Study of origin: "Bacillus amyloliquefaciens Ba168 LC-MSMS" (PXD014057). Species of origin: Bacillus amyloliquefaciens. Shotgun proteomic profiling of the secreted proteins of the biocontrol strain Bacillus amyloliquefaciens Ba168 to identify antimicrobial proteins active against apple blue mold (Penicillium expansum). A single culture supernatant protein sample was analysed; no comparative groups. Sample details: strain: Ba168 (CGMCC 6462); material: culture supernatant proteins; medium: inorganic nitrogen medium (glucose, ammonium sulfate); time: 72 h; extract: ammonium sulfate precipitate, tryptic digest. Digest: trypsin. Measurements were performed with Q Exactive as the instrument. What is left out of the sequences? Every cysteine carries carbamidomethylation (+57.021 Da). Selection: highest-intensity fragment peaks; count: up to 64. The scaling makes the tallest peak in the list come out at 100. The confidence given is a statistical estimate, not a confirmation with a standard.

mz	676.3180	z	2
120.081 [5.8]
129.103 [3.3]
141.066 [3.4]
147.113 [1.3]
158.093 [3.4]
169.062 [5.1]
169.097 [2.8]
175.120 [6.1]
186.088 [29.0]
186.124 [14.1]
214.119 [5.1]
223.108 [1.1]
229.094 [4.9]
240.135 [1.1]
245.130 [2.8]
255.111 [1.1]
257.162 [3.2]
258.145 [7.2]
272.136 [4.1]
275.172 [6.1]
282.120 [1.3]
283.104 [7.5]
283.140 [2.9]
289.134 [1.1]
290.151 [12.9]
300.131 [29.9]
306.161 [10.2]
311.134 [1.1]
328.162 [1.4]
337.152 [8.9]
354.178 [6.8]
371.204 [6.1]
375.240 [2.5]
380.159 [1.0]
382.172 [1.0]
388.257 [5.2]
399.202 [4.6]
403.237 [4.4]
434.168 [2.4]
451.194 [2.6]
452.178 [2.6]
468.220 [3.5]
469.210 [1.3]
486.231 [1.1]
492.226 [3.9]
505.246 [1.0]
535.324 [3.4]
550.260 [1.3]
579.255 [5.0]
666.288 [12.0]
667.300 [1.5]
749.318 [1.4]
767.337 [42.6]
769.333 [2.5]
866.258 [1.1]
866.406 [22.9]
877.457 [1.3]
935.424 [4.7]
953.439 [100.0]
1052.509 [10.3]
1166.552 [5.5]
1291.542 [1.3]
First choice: ANNVSVTSSGEMR
Conf.: very strong
Mods: none; Formula: C52H90N18O22S; Precursor error: +1.2 ppm; Order not fixed by the main ion series: A1-N2, G10-E11
Ions assigned: {"y1": 175.120, "y2": 306.161, "y4": 492.226, "y5": 579.255, "y6": 666.288, "y7": 767.337, "y8": 866.406, "y9": 953.439, "y10": 1052.509, "y11": 1166.552, "b2": 186.088, "b3": 300.131, "b4": 399.202, "b5": 486.231, "y2-17": 289.134, "y9-18": 935.424, "b2-17": 169.062, "b3-18": 282.120, "b3-17": 283.104, "b4-17": 382.172, "b5-18": 468.220, "b5-17": 469.210, "a2": 158.093, "a3": 272.136, "a4": 371.204, "NV-28 internal": 186.124, "NV internal": 214.119, "NN internal": 229.094, "NNV internal": 328.162}